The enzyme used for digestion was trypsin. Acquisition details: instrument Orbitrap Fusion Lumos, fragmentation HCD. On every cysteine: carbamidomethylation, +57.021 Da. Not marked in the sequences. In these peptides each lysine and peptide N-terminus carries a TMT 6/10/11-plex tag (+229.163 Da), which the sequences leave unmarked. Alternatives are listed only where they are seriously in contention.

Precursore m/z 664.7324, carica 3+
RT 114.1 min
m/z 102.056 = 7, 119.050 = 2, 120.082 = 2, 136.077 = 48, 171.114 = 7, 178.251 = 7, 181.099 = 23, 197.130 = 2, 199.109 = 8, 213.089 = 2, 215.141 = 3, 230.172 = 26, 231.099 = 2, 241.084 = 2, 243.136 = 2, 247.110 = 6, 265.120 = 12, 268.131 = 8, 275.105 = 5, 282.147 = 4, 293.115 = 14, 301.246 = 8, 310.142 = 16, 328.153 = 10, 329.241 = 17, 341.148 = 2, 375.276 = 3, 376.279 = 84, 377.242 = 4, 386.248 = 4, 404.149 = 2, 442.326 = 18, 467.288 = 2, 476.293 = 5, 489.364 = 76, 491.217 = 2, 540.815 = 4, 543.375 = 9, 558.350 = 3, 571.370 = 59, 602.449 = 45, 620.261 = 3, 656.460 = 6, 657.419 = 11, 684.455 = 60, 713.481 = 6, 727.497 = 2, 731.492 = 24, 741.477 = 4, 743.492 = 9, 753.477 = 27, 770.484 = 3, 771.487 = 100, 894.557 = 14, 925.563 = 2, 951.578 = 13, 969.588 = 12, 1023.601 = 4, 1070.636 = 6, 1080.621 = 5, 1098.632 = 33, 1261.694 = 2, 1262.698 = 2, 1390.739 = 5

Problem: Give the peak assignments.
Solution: 376.279 -> y1 | 489.364 -> y2 | 602.449 -> y3 | 731.492 -> y4 | 894.557 -> y5 | 1023.601 -> y6 | 329.241 -> b1 | 442.326 -> b2 | 571.370 -> b3 | 684.455 -> b4 | 771.487 -> b5 | 969.588 -> b7 | 1098.632 -> b8 | 1261.694 -> b9 | 1390.739 -> b10 | 713.481 -> y4-H2O | 753.477 -> b5-H2O | 951.578 -> b7-H2O | 1080.621 -> b8-H2O | 301.246 -> a1 | 543.375 -> a3 | 656.460 -> a4 | 743.492 -> a5 | 1070.636 -> a8 | 171.114 -> internal PT-CO | 181.099 -> internal PT-H2O | 199.109 -> internal PT | 213.089 -> internal TE-H2O | 215.141 -> internal LE-CO | 231.099 -> internal TE | 243.136 -> internal LE | 265.120 -> internal EY-CO | 275.105 -> internal EY-H2O | 293.115 -> internal EY | 310.142 -> internal PTE-H2O | 328.153 -> internal PTE | 491.217 -> internal PTEY | 620.261 -> internal PTEYE | 102.056 -> E immonium | 136.077 -> Y immonium | 230.172 -> tag ion | 1262.698 -> b9 M+1

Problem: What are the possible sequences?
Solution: VLELSPTEYELLK
Conf.: very high

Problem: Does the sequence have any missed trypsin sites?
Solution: Missed cleavages: none.

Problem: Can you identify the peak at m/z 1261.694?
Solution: The annotation at m/z 1261.694 is b9, which stands for the first 9 residues (VLELSPTEY), charge 1+.